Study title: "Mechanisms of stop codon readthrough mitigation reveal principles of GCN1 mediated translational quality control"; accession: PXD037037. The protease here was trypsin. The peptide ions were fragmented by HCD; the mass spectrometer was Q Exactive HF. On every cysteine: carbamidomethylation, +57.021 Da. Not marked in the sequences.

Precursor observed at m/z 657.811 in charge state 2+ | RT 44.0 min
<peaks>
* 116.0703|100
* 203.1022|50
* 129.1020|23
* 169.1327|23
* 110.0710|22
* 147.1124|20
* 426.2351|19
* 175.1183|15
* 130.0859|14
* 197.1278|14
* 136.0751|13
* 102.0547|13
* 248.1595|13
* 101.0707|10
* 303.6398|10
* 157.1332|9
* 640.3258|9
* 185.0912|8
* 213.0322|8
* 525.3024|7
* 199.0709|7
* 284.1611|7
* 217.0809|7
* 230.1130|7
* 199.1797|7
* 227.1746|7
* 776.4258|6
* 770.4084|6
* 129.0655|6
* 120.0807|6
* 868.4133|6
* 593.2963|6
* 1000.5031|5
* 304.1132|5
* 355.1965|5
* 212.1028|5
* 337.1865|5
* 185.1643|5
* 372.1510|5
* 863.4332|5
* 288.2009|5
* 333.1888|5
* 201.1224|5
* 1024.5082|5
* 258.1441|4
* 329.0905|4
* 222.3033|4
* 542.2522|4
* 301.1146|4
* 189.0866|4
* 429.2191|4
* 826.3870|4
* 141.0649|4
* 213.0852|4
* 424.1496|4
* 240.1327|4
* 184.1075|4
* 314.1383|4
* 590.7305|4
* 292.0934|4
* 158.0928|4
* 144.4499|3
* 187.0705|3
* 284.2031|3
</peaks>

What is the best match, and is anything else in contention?
1. PVSAAVDANASESP [confident, 99%]

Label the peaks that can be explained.
102.0547 immonium E
116.0703 y1
169.1327 a2
185.0912 y2-H2O
187.0705 DA internal
189.0866 SE-CO internal
197.1278 b2
199.0709 SE-H2O internal
203.1022 y2
212.1028 SAA-H2O internal
217.0809 SE internal
230.1130 SAA internal
240.1327 VSA-H2O internal
258.1441 VSA internal
284.1611 b3
301.1146 DAN internal
304.1132 SES internal
337.1865 b4-H2O
355.1965 b4
372.1510 DANA internal
426.2351 b5
525.3024 b6
640.3258 b7

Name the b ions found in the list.
b2, b3, b4, b5, b6 and b7.

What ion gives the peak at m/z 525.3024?
m/z 525.3024 is assigned as b6, that is, the first 6 residues (PVSAAV), charge 1+.